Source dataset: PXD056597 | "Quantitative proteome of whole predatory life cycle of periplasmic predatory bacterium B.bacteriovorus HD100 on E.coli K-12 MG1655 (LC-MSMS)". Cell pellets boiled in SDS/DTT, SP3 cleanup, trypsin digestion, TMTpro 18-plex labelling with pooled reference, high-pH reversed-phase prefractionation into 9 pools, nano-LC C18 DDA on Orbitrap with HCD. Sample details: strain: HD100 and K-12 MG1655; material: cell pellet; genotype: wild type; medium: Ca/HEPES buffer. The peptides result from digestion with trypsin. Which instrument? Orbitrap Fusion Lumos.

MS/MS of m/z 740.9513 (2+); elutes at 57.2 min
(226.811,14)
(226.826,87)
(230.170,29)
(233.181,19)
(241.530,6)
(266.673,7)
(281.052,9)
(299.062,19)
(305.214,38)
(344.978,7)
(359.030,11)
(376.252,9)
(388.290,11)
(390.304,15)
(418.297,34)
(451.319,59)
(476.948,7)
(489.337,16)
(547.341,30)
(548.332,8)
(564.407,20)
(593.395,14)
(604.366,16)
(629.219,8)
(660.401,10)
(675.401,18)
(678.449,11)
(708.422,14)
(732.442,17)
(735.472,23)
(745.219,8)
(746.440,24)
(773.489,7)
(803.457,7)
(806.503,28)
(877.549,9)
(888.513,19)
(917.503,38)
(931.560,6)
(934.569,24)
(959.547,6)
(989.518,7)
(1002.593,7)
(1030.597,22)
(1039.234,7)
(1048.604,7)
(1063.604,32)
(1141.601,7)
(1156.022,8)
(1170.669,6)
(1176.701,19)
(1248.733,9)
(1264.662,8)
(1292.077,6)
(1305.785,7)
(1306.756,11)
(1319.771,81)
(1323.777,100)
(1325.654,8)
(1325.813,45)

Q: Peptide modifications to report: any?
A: Yes, record a TMTpro tag on the N-terminus and a TMTpro tag on K9.

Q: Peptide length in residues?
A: Residues: 9.

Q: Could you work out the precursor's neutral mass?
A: 1479.888 Da, from (m/z − 1.00728) × 2.

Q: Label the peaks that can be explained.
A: y1 +K(tmtpro) at 451.319 | y2 +L at 564.407 | y3 +N at 678.449 | y4 +G at 735.472 | y5 +A at 806.503 | y6 +A at 877.549 | y7 +G at 934.569 | y8 +E at 1063.604 | b1 +(tmtpro)-L at 418.297 | b2 +E at 547.341 | b3 +G at 604.366 | b4 +A at 675.401 | b5 +A at 746.440 | b6 +G at 803.457 | b7 +N at 917.503 | b8 +L at 1030.597 | a1 at 390.304 | a8 at 1002.593 | p-NH3++ at 732.442 | cleaved tag at 305.214

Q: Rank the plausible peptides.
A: (tmtpro)-LEGAAGNLK(tmtpro) (confidence 99%)